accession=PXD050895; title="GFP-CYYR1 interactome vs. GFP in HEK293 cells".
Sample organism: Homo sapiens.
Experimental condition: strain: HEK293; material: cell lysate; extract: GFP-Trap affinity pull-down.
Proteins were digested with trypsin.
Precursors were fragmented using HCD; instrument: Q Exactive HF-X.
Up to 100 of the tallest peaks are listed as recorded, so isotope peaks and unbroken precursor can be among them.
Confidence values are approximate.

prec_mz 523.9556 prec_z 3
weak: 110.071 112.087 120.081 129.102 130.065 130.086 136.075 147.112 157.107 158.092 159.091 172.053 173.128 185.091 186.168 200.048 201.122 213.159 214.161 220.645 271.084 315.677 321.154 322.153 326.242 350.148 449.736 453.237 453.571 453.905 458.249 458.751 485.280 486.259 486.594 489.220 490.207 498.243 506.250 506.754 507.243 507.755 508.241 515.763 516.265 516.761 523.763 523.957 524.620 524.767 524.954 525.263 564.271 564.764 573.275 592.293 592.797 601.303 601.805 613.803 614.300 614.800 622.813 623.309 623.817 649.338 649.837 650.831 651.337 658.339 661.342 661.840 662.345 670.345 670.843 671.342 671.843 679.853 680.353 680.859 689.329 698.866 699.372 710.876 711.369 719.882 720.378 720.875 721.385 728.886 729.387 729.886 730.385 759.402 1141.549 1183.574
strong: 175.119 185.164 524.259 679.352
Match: IVLVDDRECPVRR (prob. 99%)
Chemical formula: C66H116N22O20S
Monoisotopic mass: 1568.8457 Da
Share of listed intensity explained: 53%
Source protein: Phosphoribosylformylglycinamidine synthase (PFAS, O15067)
Neutral mass: 1568.845 Da
Residues the ladder does not order: R7-E8, C9-R12
Peak assignments:
immonium R-NH3	112.087
y1-H2O	157.107
y1-NH3	158.092
y1	175.119
a2	185.164
a2 M+1	186.168
b2	213.159
b2 M+1	214.161
y5 2+	315.677
b3	326.242
y7-NH3 2+	449.736
y11 3+	453.237
y11 3+ M+1	453.571
y11 3+ M+2	453.905
y7 2+	458.249
y7 2+ M+1	458.751
y12 3+	486.259
y12 3+ M+1	486.594
y8-H2O 2+	506.754
y8 2+	515.763
y8 2+ M+1	516.265
parent 3+	523.957
y9-H2O 2+	564.271
y9-NH3 2+	564.764
y9 2+	573.275
y10-H2O 2+	613.803
y10-NH3 2+	614.300
y10-NH3 2+ M+1	614.800
y10 2+	622.813
y10 2+ M+1	623.309
y11-H2O 2+	670.345
y11-NH3 2+	670.843
y11-NH3 2+ M+1	671.342
y11-NH3 2+ M+2	671.843
y11 2+	679.352
y11 2+ M+1	679.853
y11 2+ M+2	680.353
y11 2+ M+3	680.859
y12-H2O 2+	719.882
y12-NH3 2+	720.378
y12-NH3 2+ M+1	720.875
y12 2+	728.886
y12 2+ M+1	729.387
y12 2+ M+2	729.886
y12 2+ M+3	730.385